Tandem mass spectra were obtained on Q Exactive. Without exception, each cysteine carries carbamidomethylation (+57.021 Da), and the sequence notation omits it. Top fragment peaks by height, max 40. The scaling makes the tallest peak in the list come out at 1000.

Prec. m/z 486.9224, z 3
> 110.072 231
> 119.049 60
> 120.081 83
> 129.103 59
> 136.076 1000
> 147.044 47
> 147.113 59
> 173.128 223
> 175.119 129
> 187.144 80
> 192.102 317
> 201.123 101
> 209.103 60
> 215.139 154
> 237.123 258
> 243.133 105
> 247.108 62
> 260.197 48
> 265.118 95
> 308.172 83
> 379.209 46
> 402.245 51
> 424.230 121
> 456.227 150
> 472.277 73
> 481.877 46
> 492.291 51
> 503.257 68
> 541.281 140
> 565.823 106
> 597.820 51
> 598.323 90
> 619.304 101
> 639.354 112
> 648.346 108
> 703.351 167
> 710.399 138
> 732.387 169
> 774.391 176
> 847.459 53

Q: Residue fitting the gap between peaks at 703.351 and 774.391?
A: The separation is 71.040, consistent with alanine (A) at residue mass 71.037.

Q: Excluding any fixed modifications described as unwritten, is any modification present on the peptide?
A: Yes. Modification(s): oxidation on M10.

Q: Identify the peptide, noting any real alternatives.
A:
  YTLGLHAGPM[Oxidation]NLR | 99%

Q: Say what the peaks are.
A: 110.07 [immonium H], 136.08 [immonium Y], 175.12 [y(1)], 187.14 [int. TL-CO], 209.10 [int. HA], 215.14 [int. TL], 237.12 [a(2)], 247.11 [b(2)-H2O], 265.12 [b(2)], 308.17 [int. GLH], 379.21 [int. GLHA], 402.25 [y(3)], 424.23 [y(8)-CH4SO++], 456.23 [y(8)++], 541.28 [y(10)++], 565.82 [y(11)-CH4SO++], 597.82 [y(11)++], 639.35 [y(6)-CH4SO], 648.35 [y(12)++], 703.35 [y(6)], 710.40 [y(7)-CH4SO], 774.39 [y(7)], 847.46 [y(8)-CH4SO]

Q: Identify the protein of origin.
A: Transmembrane protein 177 (TMEM177, Q53S58), residues 189 to 201.